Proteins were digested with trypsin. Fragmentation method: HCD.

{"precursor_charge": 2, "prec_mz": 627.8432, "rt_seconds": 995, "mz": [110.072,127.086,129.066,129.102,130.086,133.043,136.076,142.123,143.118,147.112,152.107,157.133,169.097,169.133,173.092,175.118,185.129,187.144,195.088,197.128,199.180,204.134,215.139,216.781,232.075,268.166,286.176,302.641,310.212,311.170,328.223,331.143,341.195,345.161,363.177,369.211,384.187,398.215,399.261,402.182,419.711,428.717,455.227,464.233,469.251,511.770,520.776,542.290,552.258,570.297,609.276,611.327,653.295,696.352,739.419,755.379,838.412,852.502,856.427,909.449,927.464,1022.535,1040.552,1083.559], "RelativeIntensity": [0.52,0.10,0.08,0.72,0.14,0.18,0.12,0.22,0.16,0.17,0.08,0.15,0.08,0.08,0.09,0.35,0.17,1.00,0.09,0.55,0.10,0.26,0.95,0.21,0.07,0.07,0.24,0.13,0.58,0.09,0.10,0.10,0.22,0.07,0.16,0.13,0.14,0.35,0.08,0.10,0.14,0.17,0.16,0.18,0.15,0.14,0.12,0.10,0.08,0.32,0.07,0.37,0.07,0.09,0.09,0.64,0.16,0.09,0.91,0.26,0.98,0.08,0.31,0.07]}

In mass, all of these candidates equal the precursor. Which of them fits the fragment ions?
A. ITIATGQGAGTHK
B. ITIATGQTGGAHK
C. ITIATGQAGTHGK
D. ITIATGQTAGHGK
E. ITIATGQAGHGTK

Best fit: D

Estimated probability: 99%
Assignments:
- a2, 187.144
- y10, 927.464
- b2, 215.139
- y9, 856.427
- y1-H2O, 129.102
- y8, 755.379
- b3-H2O, 310.212
- b2-H2O, 197.128
- Imm-H, 110.072
- y4, 398.215
- y6, 570.297
- y11, 1040.552
- y10-H2O, 909.449
- y2, 204.134
- internal TIA, 286.176
- y3, 341.195
- y10 2+, 464.233
- internal IA, 185.129
- y1, 147.112
- y9 2+, 428.717
- y9-H2O, 838.412
- y10-H2O 2+, 455.227
- y5, 469.251
- internal IA-CO, 157.133
- y11-H2O 2+, 511.770
- y1-NH3, 130.086
- y9-H2O 2+, 419.711
- y11 2+, 520.776
- b3, 328.223
- internal GH, 195.088
- internal AT, 173.092
- y11-H2O, 1022.535
- b4, 399.261
- internal AG, 129.066
- internal TIA-H2O, 268.166